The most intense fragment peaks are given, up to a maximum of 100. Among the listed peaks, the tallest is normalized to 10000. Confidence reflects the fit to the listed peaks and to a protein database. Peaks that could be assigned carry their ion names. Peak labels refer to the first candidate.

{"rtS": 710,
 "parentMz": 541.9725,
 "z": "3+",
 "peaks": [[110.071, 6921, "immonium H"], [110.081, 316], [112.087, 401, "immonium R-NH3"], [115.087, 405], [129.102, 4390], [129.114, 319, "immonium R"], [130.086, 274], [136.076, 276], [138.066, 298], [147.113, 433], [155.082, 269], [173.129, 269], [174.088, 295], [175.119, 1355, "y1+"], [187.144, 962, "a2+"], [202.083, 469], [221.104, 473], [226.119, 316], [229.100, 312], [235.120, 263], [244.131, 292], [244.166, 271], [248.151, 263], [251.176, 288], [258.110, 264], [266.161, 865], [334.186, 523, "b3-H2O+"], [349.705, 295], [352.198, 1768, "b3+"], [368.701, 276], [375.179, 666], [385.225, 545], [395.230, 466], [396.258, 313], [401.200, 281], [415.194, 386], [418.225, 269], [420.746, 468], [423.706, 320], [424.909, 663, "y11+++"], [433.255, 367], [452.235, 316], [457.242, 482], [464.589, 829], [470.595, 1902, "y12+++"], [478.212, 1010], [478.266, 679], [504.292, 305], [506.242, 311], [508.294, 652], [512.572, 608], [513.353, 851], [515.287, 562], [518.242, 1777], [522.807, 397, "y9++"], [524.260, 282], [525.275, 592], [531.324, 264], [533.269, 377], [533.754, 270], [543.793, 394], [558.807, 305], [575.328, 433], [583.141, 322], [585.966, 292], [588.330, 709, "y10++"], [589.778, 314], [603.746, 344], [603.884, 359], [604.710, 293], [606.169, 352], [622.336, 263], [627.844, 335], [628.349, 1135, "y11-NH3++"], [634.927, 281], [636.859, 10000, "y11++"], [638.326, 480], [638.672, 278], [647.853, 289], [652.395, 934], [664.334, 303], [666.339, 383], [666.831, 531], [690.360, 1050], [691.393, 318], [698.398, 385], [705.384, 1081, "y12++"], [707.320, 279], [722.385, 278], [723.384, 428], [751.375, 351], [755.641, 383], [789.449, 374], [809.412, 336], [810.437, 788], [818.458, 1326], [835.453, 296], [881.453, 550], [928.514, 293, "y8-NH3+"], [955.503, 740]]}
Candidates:
  TLHPMVHGGLLHRR: 0.90
Modified residues: none
Formula: C71H118N26O16S
Matched intensity: 41%
From protein: Bifunctional purine biosynthesis protein PurH (purH, B2URE6)
Stretches of unproven order: T1-L2, V6-R13

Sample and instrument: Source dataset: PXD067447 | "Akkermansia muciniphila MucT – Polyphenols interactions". organism=Akkermansia muciniphila ATCC BAA-835. Recorded for this sample: strain: MucT (ATCC BAA-835); material: cells; medium: basal medium; treatment: vehicle control; time: 12 h. Protein cleavage by trypsin. Precursors were fragmented using HCD; instrument: Orbitrap Exploris 480.